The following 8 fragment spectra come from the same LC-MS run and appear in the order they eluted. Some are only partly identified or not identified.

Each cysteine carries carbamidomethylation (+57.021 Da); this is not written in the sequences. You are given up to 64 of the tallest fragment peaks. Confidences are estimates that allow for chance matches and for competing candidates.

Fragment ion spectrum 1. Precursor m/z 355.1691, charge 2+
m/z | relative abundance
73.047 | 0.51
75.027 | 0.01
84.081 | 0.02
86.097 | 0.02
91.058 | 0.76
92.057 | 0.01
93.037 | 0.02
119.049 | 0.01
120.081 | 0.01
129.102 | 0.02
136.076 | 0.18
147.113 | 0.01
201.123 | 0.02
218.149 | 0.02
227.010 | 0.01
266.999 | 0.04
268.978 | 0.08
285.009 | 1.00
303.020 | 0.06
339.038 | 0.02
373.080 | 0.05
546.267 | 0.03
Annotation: no ion series assigned
Ranked matches: no peptide assigned

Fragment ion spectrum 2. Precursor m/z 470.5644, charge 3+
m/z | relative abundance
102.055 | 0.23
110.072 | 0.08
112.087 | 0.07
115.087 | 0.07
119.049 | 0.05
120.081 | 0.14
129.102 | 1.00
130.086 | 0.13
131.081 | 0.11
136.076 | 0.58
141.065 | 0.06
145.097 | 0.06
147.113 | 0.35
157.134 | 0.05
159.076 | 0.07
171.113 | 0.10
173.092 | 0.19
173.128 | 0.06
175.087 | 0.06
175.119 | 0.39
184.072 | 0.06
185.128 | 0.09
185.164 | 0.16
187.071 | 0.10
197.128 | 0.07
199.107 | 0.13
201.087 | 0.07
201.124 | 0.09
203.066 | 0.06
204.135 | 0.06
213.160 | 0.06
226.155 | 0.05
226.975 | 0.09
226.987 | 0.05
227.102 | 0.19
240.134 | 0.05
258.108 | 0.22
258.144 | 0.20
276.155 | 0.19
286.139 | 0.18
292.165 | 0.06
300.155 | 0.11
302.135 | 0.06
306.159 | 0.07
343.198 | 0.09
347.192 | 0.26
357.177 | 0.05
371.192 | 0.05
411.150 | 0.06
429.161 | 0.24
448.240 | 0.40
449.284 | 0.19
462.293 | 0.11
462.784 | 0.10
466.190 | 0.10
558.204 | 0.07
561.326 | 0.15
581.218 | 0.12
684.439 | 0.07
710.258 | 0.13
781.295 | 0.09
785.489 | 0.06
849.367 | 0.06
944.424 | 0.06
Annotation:
- 147.113: y1+ +K
- 276.155: y2+ +E
- 347.192: y3+ +A
- 448.240: y4+ +T
- 561.326: y5+ +L
- 292.165: b2+ +YK
- 849.367: b7+
- 129.102: y1-H2O+
- 130.086: y1-NH3+
- 258.144: y2-H2O+
- 302.135: int. TAE
- 429.161: int. PESD
- 558.204: int. PESDE
- 102.055: immonium E
- 136.076: immonium Y
Ranked matches: {"YKPESDELTAEK": "probable"}
Intensity explained: 45% | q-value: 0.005 | Source protein: Protein disulfide-isomerase (P4hb, P04785) | Order not fixed by the main ion series: Y1-K2, P3-E7

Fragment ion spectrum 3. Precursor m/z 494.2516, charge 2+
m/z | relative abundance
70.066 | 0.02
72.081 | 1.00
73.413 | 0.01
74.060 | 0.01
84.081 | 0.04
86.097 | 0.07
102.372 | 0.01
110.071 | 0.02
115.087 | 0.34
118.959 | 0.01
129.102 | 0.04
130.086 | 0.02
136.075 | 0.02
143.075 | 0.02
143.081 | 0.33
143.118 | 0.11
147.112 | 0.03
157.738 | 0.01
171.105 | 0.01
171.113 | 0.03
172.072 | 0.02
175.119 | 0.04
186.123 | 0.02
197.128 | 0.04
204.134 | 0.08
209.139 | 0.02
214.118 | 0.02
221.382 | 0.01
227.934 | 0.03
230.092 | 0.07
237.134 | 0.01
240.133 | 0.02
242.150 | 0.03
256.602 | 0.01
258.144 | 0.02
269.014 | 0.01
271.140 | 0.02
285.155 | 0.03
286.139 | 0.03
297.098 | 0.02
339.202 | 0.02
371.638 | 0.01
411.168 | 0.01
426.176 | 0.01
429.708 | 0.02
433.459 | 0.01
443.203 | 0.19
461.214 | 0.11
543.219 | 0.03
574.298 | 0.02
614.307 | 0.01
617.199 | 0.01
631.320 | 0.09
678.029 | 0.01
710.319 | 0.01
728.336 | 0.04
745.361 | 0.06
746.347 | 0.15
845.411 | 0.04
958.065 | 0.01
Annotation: no ion series assigned
Ranked matches: not identified

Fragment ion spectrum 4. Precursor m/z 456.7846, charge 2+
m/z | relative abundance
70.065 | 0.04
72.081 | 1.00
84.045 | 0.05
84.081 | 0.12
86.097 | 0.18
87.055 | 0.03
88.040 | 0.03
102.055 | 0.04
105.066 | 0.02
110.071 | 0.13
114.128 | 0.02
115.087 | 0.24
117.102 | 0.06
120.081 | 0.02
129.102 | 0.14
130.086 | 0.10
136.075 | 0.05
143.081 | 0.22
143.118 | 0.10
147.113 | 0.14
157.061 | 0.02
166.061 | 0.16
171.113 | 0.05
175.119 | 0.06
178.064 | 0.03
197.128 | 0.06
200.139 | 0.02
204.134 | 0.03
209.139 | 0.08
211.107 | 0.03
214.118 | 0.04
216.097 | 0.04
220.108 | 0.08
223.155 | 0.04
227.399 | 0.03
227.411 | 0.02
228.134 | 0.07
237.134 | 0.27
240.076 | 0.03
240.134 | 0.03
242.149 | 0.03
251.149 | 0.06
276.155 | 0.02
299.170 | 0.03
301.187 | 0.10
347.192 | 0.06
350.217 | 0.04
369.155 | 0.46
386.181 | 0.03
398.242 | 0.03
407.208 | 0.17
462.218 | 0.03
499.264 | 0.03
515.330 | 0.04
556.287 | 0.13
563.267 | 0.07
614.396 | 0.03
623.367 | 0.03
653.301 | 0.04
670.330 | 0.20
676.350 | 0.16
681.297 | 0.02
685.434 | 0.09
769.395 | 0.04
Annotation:
- 175.119: y1+ +R
- 515.330: y5+
- 614.396: y6+ +V
- 685.434: y7+ +A
- 228.134: b2+ +VQ
- 299.170: b3+ +A
- 398.242: b4+ +V
- 211.107: b2-NH3+
- 200.139: a2+
- 242.149: int. AVA
- 72.081: immonium V
- 84.045: immonium Q-NH3
Ranked matches: {"VQAVVAVAR": "unlikely"}

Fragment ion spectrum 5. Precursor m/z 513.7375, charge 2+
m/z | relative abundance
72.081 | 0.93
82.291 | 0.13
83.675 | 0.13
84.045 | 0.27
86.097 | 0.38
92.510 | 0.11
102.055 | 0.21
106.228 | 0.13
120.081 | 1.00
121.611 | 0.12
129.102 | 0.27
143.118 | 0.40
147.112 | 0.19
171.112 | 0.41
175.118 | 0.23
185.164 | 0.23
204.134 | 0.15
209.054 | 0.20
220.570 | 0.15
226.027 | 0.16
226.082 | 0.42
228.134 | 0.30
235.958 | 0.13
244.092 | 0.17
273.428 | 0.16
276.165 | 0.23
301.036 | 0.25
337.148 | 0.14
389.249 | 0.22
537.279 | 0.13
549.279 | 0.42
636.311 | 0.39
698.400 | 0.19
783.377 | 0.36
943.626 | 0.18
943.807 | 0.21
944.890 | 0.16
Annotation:
- 175.118: y1+ +R
- 276.165: y2+ +T
- 389.249: y3+ +L
- 549.279: y4+ +C
- 636.311: y5+ +S
- 783.377: y6+ +F
- 244.092: b2+ +EN
- 226.082: b2-H2O+
- 102.055: a1+
- 84.045: immonium E-H2O
- 86.097: immonium L/I
- 120.081: immonium F
Ranked matches: {"ENFSCLTR": "probable"}
Intensity explained: 44% | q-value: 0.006 | Source protein: Malate dehydrogenase, cytoplasmic (Mdh1, O88989) | Order not fixed by the main ion series: E1-N2

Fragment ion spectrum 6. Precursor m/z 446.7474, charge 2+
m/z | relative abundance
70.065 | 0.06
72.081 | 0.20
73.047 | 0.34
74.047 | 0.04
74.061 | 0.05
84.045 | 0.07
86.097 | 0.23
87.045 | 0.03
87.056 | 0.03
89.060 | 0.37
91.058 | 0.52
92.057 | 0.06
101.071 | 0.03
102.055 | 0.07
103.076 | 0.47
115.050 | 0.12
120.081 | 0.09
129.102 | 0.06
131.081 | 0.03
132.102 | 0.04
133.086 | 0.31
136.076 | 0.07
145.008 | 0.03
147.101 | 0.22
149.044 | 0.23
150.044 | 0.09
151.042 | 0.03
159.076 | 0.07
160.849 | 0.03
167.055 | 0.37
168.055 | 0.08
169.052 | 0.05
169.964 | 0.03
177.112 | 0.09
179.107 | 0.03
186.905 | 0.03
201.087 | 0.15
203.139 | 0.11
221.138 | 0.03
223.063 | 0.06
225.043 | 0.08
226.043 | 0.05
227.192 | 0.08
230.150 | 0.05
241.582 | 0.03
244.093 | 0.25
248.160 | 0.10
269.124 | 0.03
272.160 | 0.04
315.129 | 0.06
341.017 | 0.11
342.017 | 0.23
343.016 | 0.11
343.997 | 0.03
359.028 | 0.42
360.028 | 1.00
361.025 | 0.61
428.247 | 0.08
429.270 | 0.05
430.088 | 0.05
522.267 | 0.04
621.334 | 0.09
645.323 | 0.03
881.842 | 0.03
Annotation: no ion series assigned
Ranked matches: unassigned

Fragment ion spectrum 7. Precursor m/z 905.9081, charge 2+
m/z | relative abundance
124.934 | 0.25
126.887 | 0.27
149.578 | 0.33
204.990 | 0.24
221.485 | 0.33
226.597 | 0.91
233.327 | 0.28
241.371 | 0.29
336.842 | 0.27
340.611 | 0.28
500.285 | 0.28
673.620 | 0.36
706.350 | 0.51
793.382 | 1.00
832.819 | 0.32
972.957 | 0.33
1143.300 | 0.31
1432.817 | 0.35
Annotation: no ion series assigned
Ranked matches: no confident match

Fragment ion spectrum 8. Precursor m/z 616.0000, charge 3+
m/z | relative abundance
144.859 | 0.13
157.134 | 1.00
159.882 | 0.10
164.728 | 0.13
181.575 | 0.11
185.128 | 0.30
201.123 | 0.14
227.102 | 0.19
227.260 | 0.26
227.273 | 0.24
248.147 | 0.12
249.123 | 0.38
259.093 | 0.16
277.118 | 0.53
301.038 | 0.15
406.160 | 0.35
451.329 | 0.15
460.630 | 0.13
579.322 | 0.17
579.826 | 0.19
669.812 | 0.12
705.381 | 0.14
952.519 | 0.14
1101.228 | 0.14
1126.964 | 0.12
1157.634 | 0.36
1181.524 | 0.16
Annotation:
- 705.381: y6+
- 1157.634: y10+
- 579.322: y10++
- 185.128: b2+ +AL
- 157.134: a2+
- 406.160: int. FEE
- 579.826: y10++ 13C
Ranked matches: {"ALFEEVPELLTEAEKK": "possible"}

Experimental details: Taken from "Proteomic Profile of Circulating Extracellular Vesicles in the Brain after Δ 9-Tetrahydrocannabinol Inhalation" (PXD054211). The sample is from Rattus norvegicus. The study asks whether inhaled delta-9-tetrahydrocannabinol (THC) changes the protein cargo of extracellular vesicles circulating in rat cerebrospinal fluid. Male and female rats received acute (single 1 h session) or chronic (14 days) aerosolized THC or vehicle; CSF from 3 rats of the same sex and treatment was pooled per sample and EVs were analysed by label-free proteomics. CSF EVs isolated by size-exclusion columns, lysed in RIPA, chloroform/methanol precipitated, reduced, alkylated, trypsin digested, C18 desalted; nanoLC-MS/MS on Q Exactive HF-X with HCD, label-free quantitation, triplicate injections. Experimental condition: strain: Wistar; material: cerebrospinal fluid extracellular vesicles; extract: size-exclusion EV isolation, RIPA lysis, tryptic digest. Proteins were proteolysed with trypsin. The mass spectrometer used for acquisition was Q Exactive HF-X.